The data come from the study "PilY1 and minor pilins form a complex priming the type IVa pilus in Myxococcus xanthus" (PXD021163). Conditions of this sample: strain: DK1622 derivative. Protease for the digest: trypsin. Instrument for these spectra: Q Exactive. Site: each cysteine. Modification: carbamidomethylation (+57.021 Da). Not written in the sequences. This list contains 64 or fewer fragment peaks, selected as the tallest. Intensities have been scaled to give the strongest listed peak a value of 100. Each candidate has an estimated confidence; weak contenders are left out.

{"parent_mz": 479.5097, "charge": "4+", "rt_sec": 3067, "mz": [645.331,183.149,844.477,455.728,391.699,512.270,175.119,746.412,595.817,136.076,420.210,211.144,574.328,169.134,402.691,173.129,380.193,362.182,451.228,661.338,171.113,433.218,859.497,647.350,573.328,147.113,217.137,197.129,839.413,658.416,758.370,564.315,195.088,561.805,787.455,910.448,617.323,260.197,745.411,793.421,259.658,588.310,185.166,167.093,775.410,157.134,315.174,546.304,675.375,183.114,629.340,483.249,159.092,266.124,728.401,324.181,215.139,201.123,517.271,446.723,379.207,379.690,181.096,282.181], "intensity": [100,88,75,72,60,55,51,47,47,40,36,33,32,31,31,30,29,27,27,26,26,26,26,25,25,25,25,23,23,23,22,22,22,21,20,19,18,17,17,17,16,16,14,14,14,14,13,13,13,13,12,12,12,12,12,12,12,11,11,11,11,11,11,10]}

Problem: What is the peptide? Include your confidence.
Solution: ELHALTQVLAGHGANVER (prob. 99%)

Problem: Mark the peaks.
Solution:
175.12  y1
517.27  y4
588.31  y5
645.33  y6
391.70  y7 2+
839.41  y8
420.21  y8 2+
910.45  y9
455.73  y9 2+
512.27  y10 2+
561.81  y11 2+
380.19  b3
451.23  b4
564.32  b5
793.42  b7
446.72  y9-H2O 2+
617.32  y12-NH3 2+
362.18  b3-H2O
433.22  b4-H2O
546.30  b5-H2O
647.35  b6-H2O
324.18  b6-H2O 2+
775.41  b7-H2O
215.14  a2
167.09  int GH-CO
195.09  int GH
266.12  int AGH
379.21  int LAGH

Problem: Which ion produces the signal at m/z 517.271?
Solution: At m/z 517.271 the ion is y4, which denotes the last 4 residues (NVER), charge 1+.

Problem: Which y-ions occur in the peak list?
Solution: y1, y4, y5, y6, y7, y8, y9, y10 and y11.

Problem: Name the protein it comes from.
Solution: Phosphoserine phosphatase (serB, Q1DDC4), residues 107 to 124.